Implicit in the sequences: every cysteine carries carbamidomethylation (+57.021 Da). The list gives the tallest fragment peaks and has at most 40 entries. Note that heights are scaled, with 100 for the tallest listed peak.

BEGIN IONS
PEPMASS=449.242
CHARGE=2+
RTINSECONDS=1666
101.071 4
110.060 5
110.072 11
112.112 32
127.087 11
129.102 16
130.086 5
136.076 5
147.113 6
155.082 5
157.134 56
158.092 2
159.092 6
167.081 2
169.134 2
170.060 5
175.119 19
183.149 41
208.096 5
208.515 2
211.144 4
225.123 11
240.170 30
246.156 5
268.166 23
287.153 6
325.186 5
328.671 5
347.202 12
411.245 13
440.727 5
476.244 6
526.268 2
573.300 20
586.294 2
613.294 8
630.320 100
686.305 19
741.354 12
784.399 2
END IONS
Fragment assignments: 175.119 y1; 246.156 y2; 347.202 y3; 476.244 y4; 573.300 y5; 287.153 y5²⁺; 630.320 y6; 268.166 b2; 325.186 b3; 158.092 y1-NH3; 613.294 y6-NH3; 741.354 y7-NH3; 112.112 a1; 240.170 a2; 440.727 prec-NH3²⁺; 127.087 int(GP-CO); 155.082 int(GP); 101.071 Imm-Q
Call: (+26.02)-LQGPETAR - highly likely
PTMs: an acetaldehyde adduct on the N-terminus
Monoisotopic mass: 896.4716 Da
Intensity explained: 58%
Backbone bonds with an ion: 6 of 7
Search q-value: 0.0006
Source protein: Glycerol-3-phosphate dehydrogenase [NAD(+)], cytoplasmic (GPD1, P21695)
Organism: Homo sapiens
Precursor neutral mass: 896.469 Da
Residues the ladder does not order: L1-Q2

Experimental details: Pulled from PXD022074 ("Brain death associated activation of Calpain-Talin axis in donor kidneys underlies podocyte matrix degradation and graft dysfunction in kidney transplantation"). The analysed material came from Homo sapiens. The sample: run type: fraction series; material: kidney cortex biopsy, pooled; fraction: gel slice 16. Peptides were generated by digestion with trypsin. Acquired on Q Exactive HF.